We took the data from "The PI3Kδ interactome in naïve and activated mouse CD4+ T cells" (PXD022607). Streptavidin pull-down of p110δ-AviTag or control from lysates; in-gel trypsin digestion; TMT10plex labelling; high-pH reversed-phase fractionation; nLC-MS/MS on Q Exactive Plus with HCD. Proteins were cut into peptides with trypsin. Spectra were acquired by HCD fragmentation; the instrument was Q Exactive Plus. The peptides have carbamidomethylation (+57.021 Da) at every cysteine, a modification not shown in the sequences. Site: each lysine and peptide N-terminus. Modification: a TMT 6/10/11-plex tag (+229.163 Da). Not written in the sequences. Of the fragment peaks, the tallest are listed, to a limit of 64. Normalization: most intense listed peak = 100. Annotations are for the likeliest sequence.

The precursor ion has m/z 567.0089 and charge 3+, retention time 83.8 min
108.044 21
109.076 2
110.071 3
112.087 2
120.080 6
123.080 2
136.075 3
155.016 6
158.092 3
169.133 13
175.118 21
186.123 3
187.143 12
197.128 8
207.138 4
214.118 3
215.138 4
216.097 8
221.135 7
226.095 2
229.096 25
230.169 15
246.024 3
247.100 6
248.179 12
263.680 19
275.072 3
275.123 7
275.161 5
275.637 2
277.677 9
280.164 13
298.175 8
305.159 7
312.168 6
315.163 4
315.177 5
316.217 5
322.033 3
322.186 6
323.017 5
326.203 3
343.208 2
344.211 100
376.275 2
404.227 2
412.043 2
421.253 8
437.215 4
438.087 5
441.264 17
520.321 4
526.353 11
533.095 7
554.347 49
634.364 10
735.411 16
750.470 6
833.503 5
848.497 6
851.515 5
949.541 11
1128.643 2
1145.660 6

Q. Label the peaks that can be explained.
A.
112.087: imm(R-NH3)
120.080: imm(F)
158.092: y1-NH3
169.133: PV-CO internal
175.118: y1
186.123: NV-CO internal
187.143: TL-CO internal
197.128: PV internal
214.118: NV internal
215.138: TL internal
216.097: TN internal
230.169: tag ion
280.164: PVT-H2O internal
298.175: PVT internal
305.159: y2-NH3
315.163: TNV internal
316.217: a1
322.186: y2
344.211: b1
404.227: y3-NH3
421.253: y3
441.264: b2
520.321: y4
526.353: a3
554.347: b3
634.364: y5
735.411: y6
750.470: b5
833.503: b6-H2O
848.497: y7
851.515: b6
949.541: y8
1128.643: y10-NH3
1145.660: y10

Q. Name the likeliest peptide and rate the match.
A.
- NPLPVTLTNVVFR: very high, 99%

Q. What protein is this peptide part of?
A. Protein-glutamine gamma-glutamyltransferase K (Tgm1, Q9JLF6), residues 714 to 726.

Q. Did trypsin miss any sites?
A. Zero.

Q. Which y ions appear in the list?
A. y1, y2, y3, y4, y5, y6, y7, y8 and y10.

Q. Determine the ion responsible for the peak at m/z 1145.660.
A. m/z 1145.660 is y10: the last 10 residues (PVTLTNVVFR), charge 1+.